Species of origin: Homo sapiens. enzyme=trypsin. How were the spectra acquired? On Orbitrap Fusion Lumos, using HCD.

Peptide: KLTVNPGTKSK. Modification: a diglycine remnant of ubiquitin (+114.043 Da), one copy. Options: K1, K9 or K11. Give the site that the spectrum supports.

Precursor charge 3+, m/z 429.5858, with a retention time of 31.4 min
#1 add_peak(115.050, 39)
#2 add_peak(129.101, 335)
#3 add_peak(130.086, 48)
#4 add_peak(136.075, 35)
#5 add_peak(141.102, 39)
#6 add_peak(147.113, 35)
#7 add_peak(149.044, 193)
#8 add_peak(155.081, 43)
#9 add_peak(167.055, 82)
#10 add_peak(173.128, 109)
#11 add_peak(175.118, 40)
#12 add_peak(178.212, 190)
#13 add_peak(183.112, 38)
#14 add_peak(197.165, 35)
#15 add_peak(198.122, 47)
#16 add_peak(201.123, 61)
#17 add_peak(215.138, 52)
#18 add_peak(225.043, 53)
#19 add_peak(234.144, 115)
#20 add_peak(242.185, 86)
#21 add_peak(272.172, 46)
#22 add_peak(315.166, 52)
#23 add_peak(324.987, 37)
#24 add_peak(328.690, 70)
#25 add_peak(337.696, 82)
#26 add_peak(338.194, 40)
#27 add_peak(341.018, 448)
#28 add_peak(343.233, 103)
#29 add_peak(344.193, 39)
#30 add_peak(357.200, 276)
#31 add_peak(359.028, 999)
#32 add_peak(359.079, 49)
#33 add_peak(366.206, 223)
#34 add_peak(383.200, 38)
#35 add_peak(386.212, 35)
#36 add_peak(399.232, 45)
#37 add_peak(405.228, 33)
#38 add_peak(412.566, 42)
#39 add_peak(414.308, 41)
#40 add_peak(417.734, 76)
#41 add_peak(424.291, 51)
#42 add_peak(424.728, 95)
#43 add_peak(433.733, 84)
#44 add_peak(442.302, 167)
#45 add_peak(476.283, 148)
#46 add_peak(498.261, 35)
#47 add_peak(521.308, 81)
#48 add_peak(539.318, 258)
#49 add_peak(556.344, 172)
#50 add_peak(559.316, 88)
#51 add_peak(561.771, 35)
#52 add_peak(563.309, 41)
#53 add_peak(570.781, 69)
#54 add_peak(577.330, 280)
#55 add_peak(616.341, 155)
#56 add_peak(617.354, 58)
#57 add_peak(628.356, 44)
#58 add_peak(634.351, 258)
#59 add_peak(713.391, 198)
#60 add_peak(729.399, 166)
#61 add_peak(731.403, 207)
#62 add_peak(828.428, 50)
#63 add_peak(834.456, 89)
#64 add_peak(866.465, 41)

The signal assigned to y1 at 147.113 and y2 at 234.144 is compatible with K9 and not with K11. Fits K9, not K1: b4 at 442.302, y4 at 577.330 and y5 at 634.351. Site assignment: K9 (KLTVNPGTK(gg)SK).

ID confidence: 0.99
Ion assignments: 129.101 y1-H2O | 130.086 y1-NH3 | 147.113 y1 | 234.144 y2 | 242.185 b2 | 315.166 internal TVN | 343.233 b3 | 357.200 y6-H2O 2+ | 366.206 y6 2+ | 414.308 a4 | 424.291 b4-H2O | 442.302 b4 | 476.283 y3 | 539.318 b5-NH3 | 556.344 b5 | 559.316 y4-H2O | 577.330 y4 | 616.341 y5-H2O | 634.351 y5 | 713.391 y6-H2O | 731.403 y6 | 828.428 y7-NH3